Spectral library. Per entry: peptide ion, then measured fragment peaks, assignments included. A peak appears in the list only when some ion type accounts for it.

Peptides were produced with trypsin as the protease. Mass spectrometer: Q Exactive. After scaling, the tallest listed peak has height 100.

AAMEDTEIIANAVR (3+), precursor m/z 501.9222
(102.056,14) E immonium,
(104.054,25) M immonium,
(115.087,20) a2+,
(157.134,4) internal IA-CO,
(158.093,13) y1-NH3+,
(175.120,43) y1+,
(185.129,5) internal IA,
(199.072,6) internal DT-H2O,
(215.139,5) internal EI-CO,
(217.082,5) internal DT,
(231.098,7) internal TE,
(233.096,7) internal ME-CO,
(243.134,4) internal EI,
(257.124,14) internal ANA,
(257.162,9) y2-NH3+,
(261.091,13) internal ME,
(274.124,4) b3+,
(274.188,7) y2+,
(285.155,13) internal NAV,
(299.174,4) internal IAN,
(328.115,12) internal EDT-H2O,
(328.198,7) y3-NH3+,
(345.225,16) y3+,
(346.125,10) internal EDT,
(376.119,11) internal MED,
(442.242,11) y4-NH3+,
(459.269,43) y4+,
(513.280,7) y5-NH3+,
(530.306,100) y5+,
(601.229,5) b6-H2O+,
(643.390,63) y6+,
(730.271,5) b7-H2O+,
(748.280,5) b7+,
(756.473,15) y7+,
(885.519,5) y8+
ID confidence: 99%